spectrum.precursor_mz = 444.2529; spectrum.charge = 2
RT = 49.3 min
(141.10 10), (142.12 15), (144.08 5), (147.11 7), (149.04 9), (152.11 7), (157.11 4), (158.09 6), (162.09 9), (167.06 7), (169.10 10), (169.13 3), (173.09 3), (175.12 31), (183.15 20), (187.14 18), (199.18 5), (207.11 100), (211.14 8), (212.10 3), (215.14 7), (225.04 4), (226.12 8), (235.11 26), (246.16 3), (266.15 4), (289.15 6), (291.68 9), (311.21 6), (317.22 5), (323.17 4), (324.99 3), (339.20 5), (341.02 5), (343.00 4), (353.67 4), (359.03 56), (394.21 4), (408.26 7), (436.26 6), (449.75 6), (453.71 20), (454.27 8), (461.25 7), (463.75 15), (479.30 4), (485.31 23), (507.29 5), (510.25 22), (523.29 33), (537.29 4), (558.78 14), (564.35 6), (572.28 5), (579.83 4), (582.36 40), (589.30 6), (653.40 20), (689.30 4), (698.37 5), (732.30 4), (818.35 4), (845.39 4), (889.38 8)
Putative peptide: SFAPPAGIK
Estimated probability: 99%
Elemental formula: C42H66N10O11 | Theoretical neutral mass: 886.4913 Da | Error: -0.0 ppm | Intensity explained: 35% | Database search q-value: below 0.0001 | Observed mass: 886.491 Da
Interpreted peaks:
(141.10 10) (none), (142.12 15) (none), (144.08 5) (none), (147.11 7) (y1), (149.04 9) (none), (152.11 7) (none), (157.11 4) (none), (158.09 6) (none), (162.09 9) (none), (167.06 7) (none), (169.10 10) (none), (169.13 3) (none), (173.09 3) (none), (175.12 31) (none), (183.15 20) (none), (187.14 18) (none), (199.18 5) (none), (207.11 100) (a2), (211.14 8) (none), (212.10 3) (none), (215.14 7) (none), (225.04 4) (none), (226.12 8) (int PAG), (235.11 26) (b2), (246.16 3) (none), (266.15 4) (int APP), (289.15 6) (none), (291.68 9) (y6 2+), (311.21 6) (none), (317.22 5) (y3), (323.17 4) (int PPAG), (324.99 3) (none), (339.20 5) (int PAGI), (341.02 5) (none), (343.00 4) (none), (353.67 4) (none), (359.03 56) (none), (394.21 4) (none), (408.26 7) (none), (436.26 6) (int PPAGI), (449.75 6) (none), (453.71 20) (none), (454.27 8) (none), (461.25 7) (none), (463.75 15) (none), (479.30 4) (none), (485.31 23) (y5), (507.29 5) (none), (510.25 22) (none), (523.29 33) (none), (537.29 4) (none), (558.78 14) (none), (564.35 6) (none), (572.28 5) (none), (579.83 4) (none), (582.36 40) (y6), (589.30 6) (none), (653.40 20) (y7), (689.30 4) (none), (698.37 5) (none), (732.30 4) (none), (818.35 4) (none), (845.39 4) (none), (889.38 8) (none)

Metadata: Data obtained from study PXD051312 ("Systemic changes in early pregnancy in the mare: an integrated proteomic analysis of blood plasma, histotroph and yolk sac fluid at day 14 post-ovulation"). The sample analysed here came from Equus caballus. Peptides were generated by digestion with trypsin. The data were collected using HCD fragmentation.